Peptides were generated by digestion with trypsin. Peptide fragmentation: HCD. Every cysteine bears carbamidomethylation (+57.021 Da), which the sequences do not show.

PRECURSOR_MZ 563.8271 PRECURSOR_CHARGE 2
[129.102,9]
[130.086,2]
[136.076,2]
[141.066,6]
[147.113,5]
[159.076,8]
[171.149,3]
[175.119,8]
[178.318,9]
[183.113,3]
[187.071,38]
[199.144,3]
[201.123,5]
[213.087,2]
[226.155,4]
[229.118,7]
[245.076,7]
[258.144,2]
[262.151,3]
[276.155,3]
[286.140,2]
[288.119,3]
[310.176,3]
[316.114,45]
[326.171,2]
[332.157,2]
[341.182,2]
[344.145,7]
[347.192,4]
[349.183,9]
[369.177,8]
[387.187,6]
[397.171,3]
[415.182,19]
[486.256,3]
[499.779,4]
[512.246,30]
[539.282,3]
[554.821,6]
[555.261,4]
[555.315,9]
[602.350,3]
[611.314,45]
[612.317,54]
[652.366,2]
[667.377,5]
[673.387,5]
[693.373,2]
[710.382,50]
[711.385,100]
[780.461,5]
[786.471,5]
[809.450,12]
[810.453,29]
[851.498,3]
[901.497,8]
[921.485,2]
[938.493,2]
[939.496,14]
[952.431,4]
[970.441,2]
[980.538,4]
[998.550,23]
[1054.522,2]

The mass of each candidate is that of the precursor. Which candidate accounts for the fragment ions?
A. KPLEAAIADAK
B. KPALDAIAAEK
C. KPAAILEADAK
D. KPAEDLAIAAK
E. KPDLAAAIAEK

Best fit: E
Matched b and y ions per candidate: 6 for A, 11 for B, 6 for C, 6 for D and 15 for E.

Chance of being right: 0.99
Explained peaks: 147.113 is y1 +K; 276.155 is y2 +E; 347.192 is y3 +A; 602.350 is y6 +AAI; 673.387 is y7 +A; 786.471 is y8 +L; 901.497 is y9 +D; 998.550 is y10 +P; 499.779 is y10^2; 226.155 is b2 +KP; 341.182 is b3 +D; 667.377 is b7; 780.461 is b8 +I; 851.498 is b9 +A; 980.538 is b10 +E; 129.102 is y1-H2O; 130.086 is y1-NH3; 258.144 is y2-H2O; 554.821 is prec-H2O^2; 555.315 is prec-NH3^2